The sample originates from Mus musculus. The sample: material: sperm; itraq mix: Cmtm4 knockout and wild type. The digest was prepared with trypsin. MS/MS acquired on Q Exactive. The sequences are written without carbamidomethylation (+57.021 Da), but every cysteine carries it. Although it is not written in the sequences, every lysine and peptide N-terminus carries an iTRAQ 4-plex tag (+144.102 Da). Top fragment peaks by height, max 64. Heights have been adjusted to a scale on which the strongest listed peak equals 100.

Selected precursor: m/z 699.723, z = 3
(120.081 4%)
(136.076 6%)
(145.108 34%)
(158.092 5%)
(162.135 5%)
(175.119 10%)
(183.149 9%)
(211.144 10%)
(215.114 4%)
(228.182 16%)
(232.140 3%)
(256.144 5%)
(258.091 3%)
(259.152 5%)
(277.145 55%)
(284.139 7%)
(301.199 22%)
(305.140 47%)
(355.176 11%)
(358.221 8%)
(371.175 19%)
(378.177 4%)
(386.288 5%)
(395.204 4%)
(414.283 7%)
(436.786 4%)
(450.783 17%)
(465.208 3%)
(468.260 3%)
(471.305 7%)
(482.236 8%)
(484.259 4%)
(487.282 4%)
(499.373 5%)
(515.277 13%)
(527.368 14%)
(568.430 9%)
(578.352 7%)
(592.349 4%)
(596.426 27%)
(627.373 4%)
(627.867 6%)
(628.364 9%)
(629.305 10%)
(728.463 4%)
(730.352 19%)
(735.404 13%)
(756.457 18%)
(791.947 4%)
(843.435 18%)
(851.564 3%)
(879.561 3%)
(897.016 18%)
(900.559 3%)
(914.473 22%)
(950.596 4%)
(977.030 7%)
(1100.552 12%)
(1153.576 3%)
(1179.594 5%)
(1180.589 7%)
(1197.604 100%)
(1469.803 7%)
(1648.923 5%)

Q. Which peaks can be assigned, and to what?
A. y1 +R = 175.119; y2 +G = 232.140; y3 +Y = 395.204; y4 +S = 482.236; y5 +F = 629.305; y6 +T = 730.352; y7 +L = 843.435; y8 +A = 914.473; y9 +W = 1100.552; y10 +P = 1197.604; y11 +K = 1469.803; y11++ = 735.404; y12++ +L = 791.947; y14++ +PL = 897.016; b1 +C = 305.140; b3 +PL = 515.277; b4 +L = 628.364; b5 +K = 900.559; b5++ = 450.783; b7++ +PW = 592.349; b8++ +A = 627.867; y1-NH3 = 158.092; y2-NH3 = 215.114; y3-NH3 = 378.177; y4-NH3 = 465.208; y10-H2O = 1179.594; y10-NH3 = 1180.589; a1 = 277.145; a3 = 487.282; PL-CO internal = 183.149; PL internal = 211.144; PW-CO internal = 256.144; PW internal = 284.139; PWA internal = 355.176; LK internal = 386.288; PWAL internal = 468.260; LLK internal = 499.373; PLLK internal = 596.426; KPWA internal = 627.373; PLLKPW internal = 879.561; imm(F) = 120.081; imm(Y) = 136.076; intact tag = 145.108

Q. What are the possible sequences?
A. CPLLKPWALTFSYGR (confidence 0.99)

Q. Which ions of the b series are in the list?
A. b1, b3, b4, b5, b7 and b8.

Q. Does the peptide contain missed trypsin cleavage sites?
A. No.

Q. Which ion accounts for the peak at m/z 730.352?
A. Ion y6 is the peak at m/z 730.352: the last 6 residues (TFSYGR), charge 1+.

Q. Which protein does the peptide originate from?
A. Fructose-bisphosphate aldolase A (Aldoa, P05064), residues 290 to 304 (other genes whose proteins hold it: 2).